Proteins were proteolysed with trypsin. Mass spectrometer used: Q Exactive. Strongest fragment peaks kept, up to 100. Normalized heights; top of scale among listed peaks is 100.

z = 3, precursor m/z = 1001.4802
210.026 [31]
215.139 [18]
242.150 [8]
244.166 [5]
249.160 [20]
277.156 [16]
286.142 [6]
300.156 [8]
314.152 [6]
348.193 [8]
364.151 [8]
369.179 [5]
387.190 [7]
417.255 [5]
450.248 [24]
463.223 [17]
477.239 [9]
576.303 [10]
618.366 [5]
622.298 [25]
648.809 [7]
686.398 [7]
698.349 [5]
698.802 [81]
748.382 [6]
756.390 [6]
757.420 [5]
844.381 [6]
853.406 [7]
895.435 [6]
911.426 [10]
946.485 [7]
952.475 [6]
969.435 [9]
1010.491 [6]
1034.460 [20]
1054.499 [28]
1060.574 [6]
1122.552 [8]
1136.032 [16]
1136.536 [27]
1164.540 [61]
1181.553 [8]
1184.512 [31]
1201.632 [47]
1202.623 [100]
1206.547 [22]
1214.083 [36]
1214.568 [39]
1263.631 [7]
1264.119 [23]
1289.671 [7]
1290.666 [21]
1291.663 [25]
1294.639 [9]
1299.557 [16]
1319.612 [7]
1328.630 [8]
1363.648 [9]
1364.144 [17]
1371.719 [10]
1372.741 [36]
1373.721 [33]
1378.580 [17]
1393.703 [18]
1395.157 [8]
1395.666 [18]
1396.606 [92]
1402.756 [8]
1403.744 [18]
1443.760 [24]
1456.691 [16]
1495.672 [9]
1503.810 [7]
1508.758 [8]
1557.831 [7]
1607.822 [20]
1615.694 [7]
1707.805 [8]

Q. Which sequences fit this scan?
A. {"IYAEVVGYGLTGDAHHITAPAEDGDGAFR": "very high"}

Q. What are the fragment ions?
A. 249.160 [a2] | 277.156 [b2] | 300.156 [int(AEV)] | 348.193 [b3] | 364.151 [int(YAE)] | 369.179 [int(APAE)] | 387.190 [int(LTGD)] | 450.248 [y4] | 463.223 [int(YAEV)] | 477.239 [b4] | 576.303 [b5] | 622.298 [y6] | 952.475 [b9] | 969.435 [y19^2+] | 1034.460 [y10] | 1054.499 [y21^2+] | 1136.032 [y22^2+] | 1136.536 [y22^2+ M+1] | 1164.540 [y23^2+] | 1206.547 [y12] | 1214.083 [y24^2+] | 1363.648 [y27^2+] | 1364.144 [y27^2+ M+1] | 1456.691 [y14]
Likely interfering peptide: GIAAGEVITEIAQESVSTPK/2 at m/z 1000.53, with 242.150 [b3] | 244.166 [y2] | 946.485 [y9] | 1289.671 [y12] | 1402.756 [y13]